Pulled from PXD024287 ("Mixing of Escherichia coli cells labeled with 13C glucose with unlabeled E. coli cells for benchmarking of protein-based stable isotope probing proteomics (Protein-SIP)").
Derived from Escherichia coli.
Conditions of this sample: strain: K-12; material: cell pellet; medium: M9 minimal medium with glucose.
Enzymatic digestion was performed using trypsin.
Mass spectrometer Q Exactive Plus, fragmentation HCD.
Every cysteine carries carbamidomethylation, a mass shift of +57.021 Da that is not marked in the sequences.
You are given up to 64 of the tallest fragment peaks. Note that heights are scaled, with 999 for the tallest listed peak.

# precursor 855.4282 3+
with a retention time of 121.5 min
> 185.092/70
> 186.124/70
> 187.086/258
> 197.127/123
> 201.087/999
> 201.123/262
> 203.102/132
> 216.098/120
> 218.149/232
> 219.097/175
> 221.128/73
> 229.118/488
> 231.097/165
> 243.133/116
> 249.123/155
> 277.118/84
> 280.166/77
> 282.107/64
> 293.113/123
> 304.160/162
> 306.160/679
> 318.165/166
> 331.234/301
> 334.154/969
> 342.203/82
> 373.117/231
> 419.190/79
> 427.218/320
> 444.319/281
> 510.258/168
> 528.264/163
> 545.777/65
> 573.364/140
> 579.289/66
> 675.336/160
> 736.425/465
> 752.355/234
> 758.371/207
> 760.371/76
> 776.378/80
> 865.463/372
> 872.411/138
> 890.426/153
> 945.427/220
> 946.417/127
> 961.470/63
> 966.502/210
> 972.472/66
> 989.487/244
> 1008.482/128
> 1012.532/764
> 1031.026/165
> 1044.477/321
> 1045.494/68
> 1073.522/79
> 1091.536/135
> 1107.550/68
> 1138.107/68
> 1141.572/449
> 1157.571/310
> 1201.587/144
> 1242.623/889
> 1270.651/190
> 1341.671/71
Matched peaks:
218.149: y2 +AK
331.234: y3 +L
444.319: y4 +I
573.364: y5 +E
736.425: y6 +Y
865.463: y7 +E
1012.532: y8 +F
1141.572: y9 +E
1242.623: y10 +T
1341.671: y11 +V
334.154: b2 +FW
760.371: b6
1008.482: b8 +TF
201.123: y2-NH3
1107.550: y19-NH3++
306.160: a2
185.092: internal-PS
203.102: internal-ET-CO
216.098: internal-TN
221.128: internal-TF-CO
231.097: internal-ET
243.133: internal-LE
249.123: internal-TF
277.118: internal-EF
293.113: internal-EY
427.218: internal-PSLE
528.264: internal-PSLET
675.336: internal-PSLETF
Interpretation: FWPSLETFTNVTEFEYEILAK 0.99
Modified residues: none; Formula: C123H174N24O36; Monoisotopic mass: 2563.2523 Da; Matched intensity: 55%; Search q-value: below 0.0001; From protein: DNA gyrase subunit B (gyrB, P0AES7); Taxon: Escherichia coli; Stretches of unproven order: F1-W2, P3-E6, T7-F8, T9-N10, A20-K21